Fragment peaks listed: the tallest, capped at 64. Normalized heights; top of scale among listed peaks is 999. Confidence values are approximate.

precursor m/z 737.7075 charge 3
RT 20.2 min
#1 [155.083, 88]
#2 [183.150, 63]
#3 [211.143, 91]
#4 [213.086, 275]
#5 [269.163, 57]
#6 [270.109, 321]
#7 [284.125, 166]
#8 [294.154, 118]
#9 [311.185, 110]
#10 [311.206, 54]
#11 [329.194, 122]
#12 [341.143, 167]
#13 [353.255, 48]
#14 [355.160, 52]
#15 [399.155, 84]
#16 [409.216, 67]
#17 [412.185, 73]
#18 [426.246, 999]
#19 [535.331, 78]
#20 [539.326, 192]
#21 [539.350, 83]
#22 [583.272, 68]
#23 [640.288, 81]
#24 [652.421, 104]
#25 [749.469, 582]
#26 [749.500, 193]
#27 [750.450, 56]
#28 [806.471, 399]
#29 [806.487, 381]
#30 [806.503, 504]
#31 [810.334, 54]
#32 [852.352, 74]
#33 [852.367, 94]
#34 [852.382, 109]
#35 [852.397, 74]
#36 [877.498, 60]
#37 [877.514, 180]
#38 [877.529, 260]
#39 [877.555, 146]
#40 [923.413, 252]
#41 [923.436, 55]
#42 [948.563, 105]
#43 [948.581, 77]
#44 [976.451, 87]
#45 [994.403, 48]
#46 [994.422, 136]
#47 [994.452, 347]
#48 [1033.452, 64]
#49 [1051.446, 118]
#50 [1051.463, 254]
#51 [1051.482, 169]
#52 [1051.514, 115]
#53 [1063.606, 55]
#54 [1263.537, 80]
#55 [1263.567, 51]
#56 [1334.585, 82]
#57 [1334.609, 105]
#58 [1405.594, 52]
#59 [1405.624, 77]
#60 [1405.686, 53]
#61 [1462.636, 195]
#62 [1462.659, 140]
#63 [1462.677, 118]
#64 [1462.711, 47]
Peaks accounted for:
- y3, 329.194
- y4, 426.246
- y5, 539.326
- y6, 652.421
- y7, 749.469
- y8, 806.487
- y9, 877.529
- y10, 948.563
- y11, 1063.606
- b2, 211.143
- b6, 583.272
- b7, 640.288
- b9, 852.367
- b10, 923.413
- b11, 994.452
- b12, 1051.463
- b14, 1263.537
- b15, 1334.585
- b16, 1405.624
- b17, 1462.636
- y3-H2O, 311.185
- y4-NH3, 409.216
- b11-H2O, 976.451
- b12-H2O, 1033.452
- a2, 183.150
- int(GP), 155.083
- int(PD), 213.086
- int(GPD), 270.109
- int(PEG), 284.125
- int(DAGP), 341.143
- int(PDAA), 355.160
- int(PDAAG), 412.185
Proposed peptide: IPEGDAGPDAAGPDAAGPLLPGRP
How sure: confident, 99%
PTMs: none | Precursor error: +1.8 ppm | Explained intensity: 62% | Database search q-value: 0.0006 | Measured neutral mass: 2210.101 Da | Residues the ladder does not order: I1-P2, E3-A6, P8-D9, G22-P24

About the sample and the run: Sample organism: Homo sapiens. Recorded for this sample: run type: fraction series; strain: IHW09090; material: HLA-homozygous B lymphoblastoid cells; medium: RPMI with 15% fetal bovine serum and sodium pyruvate; extract: HLA-DQ-bound peptides (SPVL3 antibody affinity eluate); fraction: RP-HPLC fraction 22. There was no protease digestion in this experiment. The experiment used TripleTOF 5600 as its mass spectrometer.